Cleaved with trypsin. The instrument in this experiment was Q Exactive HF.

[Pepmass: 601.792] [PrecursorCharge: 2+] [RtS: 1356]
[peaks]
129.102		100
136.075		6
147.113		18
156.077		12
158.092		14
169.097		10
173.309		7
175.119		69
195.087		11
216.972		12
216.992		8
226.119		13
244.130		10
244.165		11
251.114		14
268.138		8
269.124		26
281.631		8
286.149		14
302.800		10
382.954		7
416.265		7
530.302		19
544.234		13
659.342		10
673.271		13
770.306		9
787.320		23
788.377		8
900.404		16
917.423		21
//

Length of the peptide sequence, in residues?
9 residues in total.

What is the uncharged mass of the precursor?
The calculation (m/z − 1.00728) × 2 returns 1201.569 Da.

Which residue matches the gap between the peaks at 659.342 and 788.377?
The difference is 129.035, which corresponds to glutamate (E), residue mass 129.043.

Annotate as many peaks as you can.
175.12 = y1; 416.27 = y3; 530.30 = y4; 659.34 = y5; 788.38 = y6; 917.42 = y7; 286.15 = b2; 544.23 = b4; 673.27 = b5; 787.32 = b6; 900.40 = b7; 158.09 = y1-NH3; 268.14 = b2-H2O; 269.12 = b2-NH3

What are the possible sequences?
EREEENLQR, probability 0.99

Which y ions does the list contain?
y1, y3, y4, y5, y6 and y7.

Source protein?
Uncharacterized protein (Aud_010814, A0A8E0QZP6, Aspergillus udagawae), residues 100 to 108; it is shared, with other genes numbering 3.

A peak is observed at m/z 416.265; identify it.
The signal at m/z 416.265 is annotated y3: the last 3 residues (LQR), charge 1+.

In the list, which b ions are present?
b2, b4, b5, b6 and b7.